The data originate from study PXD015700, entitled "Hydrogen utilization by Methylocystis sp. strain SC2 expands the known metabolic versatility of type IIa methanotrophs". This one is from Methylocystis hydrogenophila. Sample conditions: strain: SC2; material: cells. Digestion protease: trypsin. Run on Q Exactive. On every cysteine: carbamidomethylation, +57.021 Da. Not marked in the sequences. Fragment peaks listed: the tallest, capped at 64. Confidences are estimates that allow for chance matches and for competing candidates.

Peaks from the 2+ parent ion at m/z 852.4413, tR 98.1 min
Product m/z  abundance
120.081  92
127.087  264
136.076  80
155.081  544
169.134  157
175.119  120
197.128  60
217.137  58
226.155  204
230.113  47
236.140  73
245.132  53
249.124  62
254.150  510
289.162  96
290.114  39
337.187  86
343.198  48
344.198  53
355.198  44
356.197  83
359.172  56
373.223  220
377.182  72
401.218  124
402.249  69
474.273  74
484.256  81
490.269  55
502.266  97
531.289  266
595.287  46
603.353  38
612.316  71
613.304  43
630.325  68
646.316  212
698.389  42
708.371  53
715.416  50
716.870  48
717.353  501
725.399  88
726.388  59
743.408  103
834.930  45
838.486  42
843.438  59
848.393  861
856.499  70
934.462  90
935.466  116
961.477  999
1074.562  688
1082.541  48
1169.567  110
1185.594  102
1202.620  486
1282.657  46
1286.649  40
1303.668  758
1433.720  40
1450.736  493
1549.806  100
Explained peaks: 120.081 is imm F; 127.087 is a2; 155.081 is b2; 169.134 is int(PV-CO); 175.119 is y1; 197.128 is int(PV); 217.137 is int(LM-CO); 226.155 is a3; 230.113 is int(TQ); 236.140 is b3-H2O; 245.132 is int(LM); 249.124 is int(FT); 254.150 is b3; 289.162 is y2; 343.198 is int(TQL); 344.198 is int(PVF); 359.172 is int(FTQ-H2O); 373.223 is a4; 377.182 is int(FTQ); 401.218 is b4; 402.249 is y3; 474.273 is a5; 484.256 is b5-H2O; 490.269 is int(FTQL); 502.266 is b5; 531.289 is y4; 612.316 is b6-H2O; 613.304 is b6-NH3; 630.325 is b6; 646.316 is y5; 715.416 is a7; 716.870 is y12-H2O++; 717.353 is y6; 725.399 is b7-H2O; 726.388 is b7-NH3; 743.408 is b7; 838.486 is b8-H2O; 843.438 is prec-H2O++; 848.393 is y7; 856.499 is b8; 961.477 is y8; 1074.562 is y9; 1185.594 is y10-NH3; 1202.620 is y10; 1286.649 is y11-NH3; 1303.668 is y11; 1433.720 is y12-NH3; 1450.736 is y12; 1549.806 is y13
Likeliest peptide: GPVFTQLLMADEINR
Conf.: 99%
Modifications: none | Theoretical neutral mass: 1702.8712 Da | Precursor error: -1.9 ppm | Cleavages seen: 13 of 14 | Observed mass: 1702.868 Da | Residues the ladder does not order: G1-P2